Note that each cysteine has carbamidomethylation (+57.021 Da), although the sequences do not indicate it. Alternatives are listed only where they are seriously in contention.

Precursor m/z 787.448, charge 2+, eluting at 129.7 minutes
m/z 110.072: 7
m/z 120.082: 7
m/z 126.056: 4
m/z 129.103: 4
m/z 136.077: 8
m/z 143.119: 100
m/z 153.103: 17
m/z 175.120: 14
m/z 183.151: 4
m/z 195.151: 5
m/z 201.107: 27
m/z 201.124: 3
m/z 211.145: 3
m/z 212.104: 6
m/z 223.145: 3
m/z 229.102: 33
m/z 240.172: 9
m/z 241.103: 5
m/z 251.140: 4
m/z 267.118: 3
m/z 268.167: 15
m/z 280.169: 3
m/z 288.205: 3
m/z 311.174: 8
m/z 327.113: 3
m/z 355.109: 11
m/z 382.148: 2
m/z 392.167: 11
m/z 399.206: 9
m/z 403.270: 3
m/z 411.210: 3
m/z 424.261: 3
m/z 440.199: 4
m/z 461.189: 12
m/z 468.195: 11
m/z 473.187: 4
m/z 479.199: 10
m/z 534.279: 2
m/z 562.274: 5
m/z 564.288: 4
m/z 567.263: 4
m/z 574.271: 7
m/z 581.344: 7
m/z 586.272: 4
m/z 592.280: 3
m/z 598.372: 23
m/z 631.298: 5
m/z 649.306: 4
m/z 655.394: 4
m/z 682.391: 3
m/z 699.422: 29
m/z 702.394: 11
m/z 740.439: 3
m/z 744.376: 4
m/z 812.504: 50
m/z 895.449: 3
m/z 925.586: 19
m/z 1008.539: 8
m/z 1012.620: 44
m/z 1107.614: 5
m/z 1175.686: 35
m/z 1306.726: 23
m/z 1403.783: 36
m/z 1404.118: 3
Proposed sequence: GIPMYSIITPNVLR
Conf.: secure, 99%
PTMs: none
Theoretical neutral mass: 1572.8698 Da
Cleavages seen: 10 of 13
Neutral mass: 1572.881 Da
Specificity: one end was not made by the enzyme
Matched peaks: 136.077: immonium Y, 143.119: a2, 153.103: b2-H2O, 175.120: y1, 183.151: internal IP-CO, 201.107: internal PM-CO, 201.124: internal SI, 211.145: internal IP, 212.104: internal PN, 229.102: internal PM, 240.172: a3, 268.167: b3, 288.205: y2, 311.174: internal PNV, 382.148: internal MYS, 392.167: internal PMY, 399.206: b4, 424.261: internal PNVL, 479.199: internal PMYS, 534.279: a5, 562.274: b5, 581.344: y5-NH3, 592.280: internal PMYSI, 598.372: y5, 631.298: b6-H2O, 649.306: b6, 682.391: y6-NH3, 699.422: y6, 702.394: y12^2+, 744.376: b7-H2O, 812.504: y7, 925.586: y8, 1012.620: y9, 1175.686: y10, 1306.726: y11, 1403.783: y12

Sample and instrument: Derived from Mus musculus. Recorded for this sample: strain: AML12; material: extracellular vesicles from hepatocyte conditioned medium; genotype: wild type; medium: serum-free medium; time: 48 h conditioning; extract: ultracentrifugation EV pellet. Enzyme: trypsin. Data were collected on Q Exactive.